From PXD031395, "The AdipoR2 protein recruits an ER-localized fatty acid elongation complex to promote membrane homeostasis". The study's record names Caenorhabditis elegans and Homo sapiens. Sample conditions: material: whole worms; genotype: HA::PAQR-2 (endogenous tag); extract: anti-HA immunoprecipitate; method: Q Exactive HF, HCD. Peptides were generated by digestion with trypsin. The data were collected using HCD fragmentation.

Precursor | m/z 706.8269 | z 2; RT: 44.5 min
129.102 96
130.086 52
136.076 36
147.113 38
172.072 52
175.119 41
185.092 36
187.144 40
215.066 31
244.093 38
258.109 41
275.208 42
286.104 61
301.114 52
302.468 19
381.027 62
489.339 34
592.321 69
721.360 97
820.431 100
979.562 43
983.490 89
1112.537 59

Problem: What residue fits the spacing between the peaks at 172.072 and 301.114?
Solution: gap=129.042; residue=glutamate (E); residue mass=129.043

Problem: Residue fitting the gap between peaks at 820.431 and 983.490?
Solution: The observed gap, 163.059, agrees with the residue mass of tyrosine (Y), 163.063.

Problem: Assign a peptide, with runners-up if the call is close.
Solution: NGEEYVEGNFVR
Confidence: 0.99

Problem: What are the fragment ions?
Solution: 136.076: imm Y | 172.072: b(2) | 175.119: y(1) | 301.114: b(3) | 592.321: y(5) | 721.360: y(6) | 820.431: y(7) | 983.490: y(8) | 1112.537: y(9)

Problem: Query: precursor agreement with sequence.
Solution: m/z (calc) = 706.8257; error = +1.7 ppm.

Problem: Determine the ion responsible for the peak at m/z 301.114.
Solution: Assignment for m/z 301.114: b(3), i.e. the first 3 residues (NGE), charge 1+.